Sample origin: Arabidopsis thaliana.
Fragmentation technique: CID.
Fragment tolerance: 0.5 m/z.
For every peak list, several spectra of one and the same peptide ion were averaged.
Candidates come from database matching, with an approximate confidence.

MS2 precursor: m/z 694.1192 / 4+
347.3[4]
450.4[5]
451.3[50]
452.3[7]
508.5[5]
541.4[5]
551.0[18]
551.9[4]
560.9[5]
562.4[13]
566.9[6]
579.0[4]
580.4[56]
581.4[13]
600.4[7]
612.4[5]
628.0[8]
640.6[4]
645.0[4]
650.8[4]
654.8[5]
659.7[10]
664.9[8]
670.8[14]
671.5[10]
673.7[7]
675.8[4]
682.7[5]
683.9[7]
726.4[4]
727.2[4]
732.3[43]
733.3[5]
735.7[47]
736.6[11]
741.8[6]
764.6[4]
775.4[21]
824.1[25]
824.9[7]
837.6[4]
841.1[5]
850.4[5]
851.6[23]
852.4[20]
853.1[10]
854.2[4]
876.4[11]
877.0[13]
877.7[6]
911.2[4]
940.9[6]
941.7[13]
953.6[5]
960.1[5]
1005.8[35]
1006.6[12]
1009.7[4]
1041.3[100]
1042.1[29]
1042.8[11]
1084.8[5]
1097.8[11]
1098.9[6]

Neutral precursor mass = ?
That works out to 2772.448 Da: (m/z − 1.00728) × 4.

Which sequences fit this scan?
(itraq8)-GC(cam)GFVQFVNRPNAEEALEK(itraq8), probability 99%

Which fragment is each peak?
451.3 (y1); 452.3 (y1 13C); 551.0 (b7++); 562.4 (y2-H2O); 580.4 (y2); 581.4 (y2 13C); 726.4 (b4); 732.3 (y16+++ or b17+++); 735.7 (b10++); 764.6 (y4); 837.6 (y12++); 841.1 (b12++); 876.4 (b13++ or y5-NH3); 940.9 (b14++); 953.6 (b6); 1005.8 (b15++); 1041.3 (b16++); 1097.8 (b17++)

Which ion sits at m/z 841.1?
m/z 841.1 is assigned as b12++, that is, the first 12 residues (GCGFVQFVNRPN), charge 2+.